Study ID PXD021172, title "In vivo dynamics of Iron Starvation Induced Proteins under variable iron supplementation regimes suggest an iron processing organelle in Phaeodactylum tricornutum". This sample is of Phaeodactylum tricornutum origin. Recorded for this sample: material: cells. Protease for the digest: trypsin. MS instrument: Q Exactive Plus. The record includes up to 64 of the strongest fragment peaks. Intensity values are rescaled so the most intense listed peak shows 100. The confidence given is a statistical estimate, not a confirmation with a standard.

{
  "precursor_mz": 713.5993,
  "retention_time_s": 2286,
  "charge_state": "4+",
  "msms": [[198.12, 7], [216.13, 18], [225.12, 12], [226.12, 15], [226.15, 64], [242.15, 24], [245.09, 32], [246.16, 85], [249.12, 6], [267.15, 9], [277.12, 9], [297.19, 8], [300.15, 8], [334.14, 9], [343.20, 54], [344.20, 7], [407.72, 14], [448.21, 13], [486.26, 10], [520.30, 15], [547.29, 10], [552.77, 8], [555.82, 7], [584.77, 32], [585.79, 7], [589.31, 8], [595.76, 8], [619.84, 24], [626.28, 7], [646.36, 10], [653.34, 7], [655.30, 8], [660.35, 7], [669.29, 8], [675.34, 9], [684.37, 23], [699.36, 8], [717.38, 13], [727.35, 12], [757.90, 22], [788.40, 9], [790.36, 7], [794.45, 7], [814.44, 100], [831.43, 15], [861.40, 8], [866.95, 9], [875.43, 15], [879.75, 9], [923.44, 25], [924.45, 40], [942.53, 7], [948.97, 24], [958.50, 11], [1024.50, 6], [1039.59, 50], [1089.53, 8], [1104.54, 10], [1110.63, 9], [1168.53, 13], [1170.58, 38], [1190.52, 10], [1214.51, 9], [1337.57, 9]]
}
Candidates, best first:
1. SKDDTKEGEEAFFEGAAPKPAVVSDAR, probability 0.99
Theoretical neutral mass: 2850.3672 Da; Mass error: +0.3 ppm; Explained intensity: 52%; Bond coverage: 15 of 26; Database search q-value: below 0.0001; Protein's organism: Phaeodactylum tricornutum; Measured neutral mass: 2850.368 Da
Peak labels: 198.12 b2-H2O | 216.13 b2 | 226.15 internal PK | 246.16 y2 | 249.12 internal FE-CO | 277.12 internal FE | 297.19 internal APK | 334.14 internal FEG | 407.72 y8 2+ | 448.21 y4 | 520.30 y10 2+ | 555.82 y11 2+ | 595.76 b11 2+ | 619.84 y13 2+ | 669.29 b12 2+ | 684.37 y14 2+ | 717.38 y7 | 757.90 y15 2+ | 814.44 y8 | 831.43 y16 2+ | 861.40 b8 | 866.95 y17 2+ | 942.53 y9 | 1024.50 y20 2+ | 1039.59 y10 | 1110.63 y11 | 1190.52 b11 | 1337.57 b12